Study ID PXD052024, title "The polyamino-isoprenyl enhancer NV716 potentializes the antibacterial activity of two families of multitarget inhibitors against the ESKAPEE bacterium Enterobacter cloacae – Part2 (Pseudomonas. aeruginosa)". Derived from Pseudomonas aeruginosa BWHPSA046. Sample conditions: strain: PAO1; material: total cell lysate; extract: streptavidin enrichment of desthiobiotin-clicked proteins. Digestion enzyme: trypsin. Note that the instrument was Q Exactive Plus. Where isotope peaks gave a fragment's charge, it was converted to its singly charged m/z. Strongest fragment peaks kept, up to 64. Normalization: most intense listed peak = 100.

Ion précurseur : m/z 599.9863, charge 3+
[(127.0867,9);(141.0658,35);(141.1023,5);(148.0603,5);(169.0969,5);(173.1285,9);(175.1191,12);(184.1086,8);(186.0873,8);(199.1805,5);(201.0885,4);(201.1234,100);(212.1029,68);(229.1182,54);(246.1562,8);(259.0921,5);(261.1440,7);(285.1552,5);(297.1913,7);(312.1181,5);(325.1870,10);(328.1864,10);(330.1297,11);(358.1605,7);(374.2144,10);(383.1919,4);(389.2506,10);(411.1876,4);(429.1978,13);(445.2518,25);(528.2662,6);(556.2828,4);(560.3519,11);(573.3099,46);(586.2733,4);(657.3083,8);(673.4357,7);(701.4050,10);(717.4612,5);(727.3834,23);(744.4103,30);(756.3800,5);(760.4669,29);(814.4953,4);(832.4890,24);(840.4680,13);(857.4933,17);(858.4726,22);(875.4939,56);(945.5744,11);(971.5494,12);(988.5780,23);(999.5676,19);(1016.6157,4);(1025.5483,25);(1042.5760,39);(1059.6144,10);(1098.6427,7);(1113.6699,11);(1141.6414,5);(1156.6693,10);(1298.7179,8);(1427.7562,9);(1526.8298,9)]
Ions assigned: 175.1191 (y(1)), 246.1562 (y(2)), 374.2144 (y(3)), 445.2518 (y(4)), 573.3099 (y(5)), 744.4103 (y(6)), 857.4933 (y(7)), 1042.5760 (y(9)), 1141.6414 (y(10)), 229.1182 (b(2)), 328.1864 (b(3)), 586.2733 (b(5)), 657.3083 (b(6)), 756.3800 (b(7)), 556.2828 (y(5)-NH3), 727.3834 (y(6)-NH3), 840.4680 (y(7)-NH3), 1025.5483 (y(9)-NH3), 201.1234 (a(2)), 186.0873 (internal-GQ), 201.0885 (internal-EA), 259.0921 (internal-EE), 285.1552 (internal-VGQ), 312.1181 (internal-EEA-H2O), 330.1297 (internal-EEA), 358.1605 (internal-VEE), 429.1978 (internal-VEEA)
Call: DIVEEAVGQIK(carb)QAQAR (probable)
Modified residues: carbamylation on K11; Molecular formula: C75H128N24O27; Monoisotopic mass: 1796.9381 Da; Precursor error: -0.6 ppm; Backbone bonds with an ion: 12 of 15; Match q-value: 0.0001